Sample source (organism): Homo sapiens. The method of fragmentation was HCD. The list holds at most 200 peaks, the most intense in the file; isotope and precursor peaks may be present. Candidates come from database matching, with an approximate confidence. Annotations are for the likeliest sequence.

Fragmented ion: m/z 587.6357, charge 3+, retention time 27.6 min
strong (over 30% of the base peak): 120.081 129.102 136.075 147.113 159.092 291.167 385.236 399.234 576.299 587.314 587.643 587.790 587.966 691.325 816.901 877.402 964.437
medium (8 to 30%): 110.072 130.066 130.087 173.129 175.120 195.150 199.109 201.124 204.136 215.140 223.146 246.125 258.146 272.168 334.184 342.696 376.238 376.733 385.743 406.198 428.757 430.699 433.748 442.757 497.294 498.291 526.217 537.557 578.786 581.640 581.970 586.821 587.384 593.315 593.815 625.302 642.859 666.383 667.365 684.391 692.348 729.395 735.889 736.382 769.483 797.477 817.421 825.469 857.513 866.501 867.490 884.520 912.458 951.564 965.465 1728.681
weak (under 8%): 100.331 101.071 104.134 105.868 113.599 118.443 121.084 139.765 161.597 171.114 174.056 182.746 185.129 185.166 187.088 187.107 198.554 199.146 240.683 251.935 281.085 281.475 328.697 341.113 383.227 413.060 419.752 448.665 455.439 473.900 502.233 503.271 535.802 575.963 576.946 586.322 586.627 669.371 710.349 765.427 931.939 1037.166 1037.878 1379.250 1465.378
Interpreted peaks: 129.102 y1-H2O, 130.087 y1-NH3, 147.113 y1, 159.092 immonium W, 171.114 internal GL, 173.129 internal SI-CO, 187.107 y2-NH3, 199.109 internal PT, 201.124 internal SI, 204.136 y2, 291.167 y3, 334.184 b6-NH3(2+), 342.696 b6(2+), 399.234 b7(2+), 406.198 y4, 430.699 y8-NH3(2+), 433.748 b8-H2O(2+), 442.757 b8(2+), 502.233 internal ISWD, 535.802 b9(2+), 576.299 y6, 581.640 p-H2O(3+), 581.970 p-NH3(3+), 593.315 b10(2+), 593.815 b10(2+) 13C, 667.365 b6-NH3, 684.391 b6, 691.325 y7, 797.477 b7, 816.901 y15(2+), 866.501 b8-H2O, 877.402 y8, 964.437 y9
Likeliest peptide: KNRPTSISWDGLDSGK (99%)
Modified residues: none | Explained intensity: 43% | Bonds covered: 10 of 15 | Source protein: Phosphatidylethanolamine-binding protein 1 (PEBP1, P30086) | Location: 47-62 | Organism: Homo sapiens | Neutral mass: 1759.885 Da